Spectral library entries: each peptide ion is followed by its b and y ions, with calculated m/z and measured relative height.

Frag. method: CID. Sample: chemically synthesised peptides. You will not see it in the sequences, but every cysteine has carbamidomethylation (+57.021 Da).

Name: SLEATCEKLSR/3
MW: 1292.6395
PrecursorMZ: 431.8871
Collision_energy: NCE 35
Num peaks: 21
175.119 1 y1
201.123 14 b2
252.169 1 y4++
262.151 1 y2
316.690 1 y5++
330.166 3 b3
375.235 1 y3
396.705 1 y6++
401.203 1 b4
447.229 4 y7++
460.213 1 b8++
482.748 10 y8++
502.251 1 b5
503.330 1 y4
547.269 100 y9++
560.271 1 b10++
603.811 1 y10++
632.373 1 y5
791.324 1 b7
893.451 1 y7
919.419 1 b8

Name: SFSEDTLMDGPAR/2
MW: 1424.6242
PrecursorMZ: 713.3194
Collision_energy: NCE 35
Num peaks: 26
235.108 10 b2
246.156 2 y2
322.140 4 b3
343.209 16 y3
380.195 2 y7++
400.230 64 y4
451.182 6 b4
488.232 2 y9++
515.257 67 y5
552.753 3 y10++
566.209 22 b5
596.269 28 y11++
646.298 100 y6
667.257 19 b6
669.803 12 y12++
759.382 35 y7
780.341 34 b7
860.429 28 y8
911.382 23 b8
975.456 31 y9
1026.408 40 b9
1083.430 13 b10
1104.499 12 y10
1180.483 2 b11
1191.531 53 y11
1251.520 12 b12

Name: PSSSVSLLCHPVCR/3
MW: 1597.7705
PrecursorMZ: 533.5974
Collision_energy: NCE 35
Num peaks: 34
168.078 1 y2++
175.119 3 y1
185.092 5 b2
266.139 3 y4++
272.124 2 b3
334.668 10 y5++
335.150 10 y2
359.156 2 b4
414.684 7 y6++
434.218 2 y3
458.225 4 b5
471.226 8 y7++
527.768 8 y8++
531.271 1 y4
545.257 1 b6
571.284 41 y9++
583.287 1 b11++
620.818 18 y10++
632.821 1 b12++
658.341 3 b7
664.334 19 y11++
668.330 17 y5
707.850 100 y12++
712.837 3 b13++
751.366 77 y13++
771.425 4 b8
828.360 9 y6
931.455 2 b9
941.444 2 y7
1054.528 1 y8
1068.514 1 b10
1141.561 1 y9
1240.629 1 y10
1327.661 1 y11

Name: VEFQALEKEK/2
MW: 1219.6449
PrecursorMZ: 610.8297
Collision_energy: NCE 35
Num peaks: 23
229.118 14 b2
276.155 11 y2
323.692 1 y5++
359.211 1 y6++
376.187 4 b3
404.250 19 y3
423.240 2 y7++
473.256 1 b8++
496.774 100 y8++
504.245 3 b4
533.293 14 y4
537.777 1 b9++
561.295 25 y9++
575.282 5 b5
646.377 19 y5
688.366 4 b6
717.414 37 y6
817.409 11 b7
845.473 16 y7
945.504 2 b8
992.541 38 y8
1074.547 14 b9
1121.584 2 y9

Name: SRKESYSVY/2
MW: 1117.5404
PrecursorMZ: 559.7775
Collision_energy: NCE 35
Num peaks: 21
182.081 6 y1
244.140 4 b2
251.143 4 b4++
281.150 10 y2
294.659 1 b5++
368.182 1 y3
372.235 6 b3
376.190 14 b6++
419.706 11 b7++
469.241 100 b8++
501.278 13 b4
516.261 1 y8++
531.245 1 y4
588.310 8 b5
618.277 1 y5
747.320 1 y6
751.373 32 b6
838.405 16 b7
875.415 2 y7
937.474 14 b8
1031.516 1 y8

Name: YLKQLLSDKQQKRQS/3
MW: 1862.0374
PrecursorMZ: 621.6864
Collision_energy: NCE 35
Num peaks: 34
203.128 3 b3++
234.108 1 y2
277.155 5 b2
390.210 7 y3
405.250 3 b3
451.762 35 y7++
481.271 6 b8++
509.275 7 y8++
518.305 16 y4
533.308 16 b4
545.319 4 b9++
552.791 15 y9++
609.333 12 y10++
609.348 12 b10++
646.363 10 y5
646.392 10 b5
665.875 49 y11++
673.377 2 b11++
729.905 67 y12++
737.425 2 b12++
759.476 5 b6
774.422 9 y6
793.952 100 y13++
815.475 3 b13++
846.508 3 b7
850.494 10 y14++
879.505 1 b14++
902.517 5 y7
961.535 12 b8
1017.544 3 y8
1089.630 2 b9
1104.576 1 y9
1217.660 1 y10
1217.689 1 b10

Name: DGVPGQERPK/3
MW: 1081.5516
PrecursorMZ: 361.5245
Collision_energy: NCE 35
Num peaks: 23
122.586 1 y2++
147.113 1 y1
173.056 1 b2
200.637 1 y3++
244.166 7 y2
265.158 1 y4++
272.124 7 b3
329.188 1 y5++
369.177 1 b4
400.267 1 y3
406.225 100 y7++
420.204 1 b8++
426.198 1 b5
455.759 4 y8++
468.730 1 b9++
484.270 3 y9++
529.309 1 y4
554.257 1 b6
657.368 1 y5
683.299 1 b7
714.389 1 y6
811.442 1 y7
839.401 1 b8

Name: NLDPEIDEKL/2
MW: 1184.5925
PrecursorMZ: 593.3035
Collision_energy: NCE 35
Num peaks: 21
228.134 43 b2
260.197 6 y2
309.179 1 y5++
343.161 23 b3
389.239 7 y3
422.227 4 y7++
440.214 1 b4
479.740 10 y8++
504.266 14 y4
527.756 23 b9++
536.282 6 y9++
569.257 6 b5
617.350 4 y5
682.341 12 b6
746.393 1 y6
797.368 7 b7
843.446 100 y7
926.410 13 b8
958.473 92 y8
1054.505 3 b9
1071.557 1 y9

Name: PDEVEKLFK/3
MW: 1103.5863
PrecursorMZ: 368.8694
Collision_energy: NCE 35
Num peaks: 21
147.113 32 y1
147.594 32 y2++
204.136 8 y3++
213.087 37 b2
268.184 26 y4++
294.181 47 y2
342.130 51 b3
349.671 15 b6++
406.213 26 b7++
407.265 100 y3
441.198 62 b4
446.761 30 y7++
479.748 42 b8++
535.360 38 y4
570.241 32 b5
664.403 22 y5
698.336 13 b6
763.471 19 y6
811.420 7 b7
892.514 1 y7
958.488 1 b8

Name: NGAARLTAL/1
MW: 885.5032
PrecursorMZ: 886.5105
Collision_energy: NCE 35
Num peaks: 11
304.187 1 y3
314.146 9 b4
417.271 2 y4
470.247 53 b5
573.372 8 y5
583.331 16 b6
644.409 9 y6
684.379 17 b7
715.446 8 y7
755.416 100 b8
772.468 18 y8

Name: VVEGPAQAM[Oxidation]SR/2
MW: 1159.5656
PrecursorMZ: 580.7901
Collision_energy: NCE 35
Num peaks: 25
175.119 1 y1
199.144 17 b2
262.151 7 y2
304.645 1 y5++
328.187 10 b3
340.163 1 y6++
385.208 9 b4
388.690 14 y7++
409.186 11 y3
417.200 15 y8++
480.223 43 y4
481.722 100 y9++
482.261 100 b5
531.256 14 y10++
553.298 4 b6
608.282 16 y5
679.319 3 y6
681.357 9 b7
752.394 4 b8
776.372 47 y7
833.393 60 y8
899.429 4 b9
962.436 40 y9
986.461 1 b10
1061.504 1 y10

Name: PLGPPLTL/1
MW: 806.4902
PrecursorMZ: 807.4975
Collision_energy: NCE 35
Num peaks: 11
233.150 1 y2
268.166 1 b3
346.234 1 y3
365.218 20 b4
443.286 8 y4
462.271 4 b5
540.339 100 y5
575.355 47 b6
597.361 58 y6
676.403 69 b7
710.445 6 y7

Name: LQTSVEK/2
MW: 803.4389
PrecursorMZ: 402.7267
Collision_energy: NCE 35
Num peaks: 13
147.113 2 y1
231.632 1 y4++
242.150 37 b2
276.155 2 y2
282.155 1 y5++
343.198 4 b3
346.185 3 y6++
430.230 4 b4
462.256 7 y4
529.298 1 b5
563.304 100 y5
658.341 1 b6
691.362 8 y6